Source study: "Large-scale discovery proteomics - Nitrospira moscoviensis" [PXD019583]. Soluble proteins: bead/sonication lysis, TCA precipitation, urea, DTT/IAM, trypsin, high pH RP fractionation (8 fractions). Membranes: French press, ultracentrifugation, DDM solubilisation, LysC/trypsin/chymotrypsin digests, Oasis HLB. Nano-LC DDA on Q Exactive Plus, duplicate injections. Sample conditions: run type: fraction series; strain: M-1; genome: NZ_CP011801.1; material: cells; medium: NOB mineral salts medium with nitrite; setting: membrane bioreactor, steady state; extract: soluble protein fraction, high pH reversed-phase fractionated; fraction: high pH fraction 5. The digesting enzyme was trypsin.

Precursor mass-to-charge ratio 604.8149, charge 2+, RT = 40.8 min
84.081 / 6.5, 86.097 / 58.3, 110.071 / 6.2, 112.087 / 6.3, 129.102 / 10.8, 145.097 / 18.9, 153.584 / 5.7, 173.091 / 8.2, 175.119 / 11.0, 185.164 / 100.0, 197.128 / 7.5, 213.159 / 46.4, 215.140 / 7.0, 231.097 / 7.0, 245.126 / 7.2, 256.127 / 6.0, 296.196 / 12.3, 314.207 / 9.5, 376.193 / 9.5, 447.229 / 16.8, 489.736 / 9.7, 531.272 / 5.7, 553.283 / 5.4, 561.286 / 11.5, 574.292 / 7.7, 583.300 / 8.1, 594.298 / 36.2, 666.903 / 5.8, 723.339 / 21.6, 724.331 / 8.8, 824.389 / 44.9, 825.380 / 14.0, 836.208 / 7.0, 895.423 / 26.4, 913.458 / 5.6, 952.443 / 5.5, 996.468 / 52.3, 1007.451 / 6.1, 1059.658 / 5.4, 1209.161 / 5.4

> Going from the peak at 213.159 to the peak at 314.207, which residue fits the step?
That is a gap of 101.048, so it matches threonine (T) (residue mass 101.048).

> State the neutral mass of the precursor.
Computed: 1207.615 Da. Method: (m/z − 1.00728) × 2.

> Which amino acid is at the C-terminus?
Arginine (R).

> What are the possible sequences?
VLTATEFANSR
Certainty: 99%

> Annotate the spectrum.
Imm-L/I: 86.10
Imm-R-17: 112.09
internal TA-28: 145.10
internal TA: 173.09
y1: 175.12
a2: 185.16
internal LT-18: 197.13
b2: 213.16
internal LT: 215.14
internal TE: 231.10
y2-17: 245.13
b3-18: 296.20
b3: 314.21
y3: 376.19
y4: 447.23
y9-18^2+: 489.74
y5: 594.30
y6: 723.34
y7: 824.39
y8: 895.42
y9: 996.47

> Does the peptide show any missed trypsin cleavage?
Missed sites: 0.

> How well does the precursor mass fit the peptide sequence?
Using the theoretical m/z of 604.8171, one obtains an error of -3.7 ppm.

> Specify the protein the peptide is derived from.
Precorrin-4 C(11)-methyltransferase (cobM, A0A0K2GAQ3), residues 227 to 237.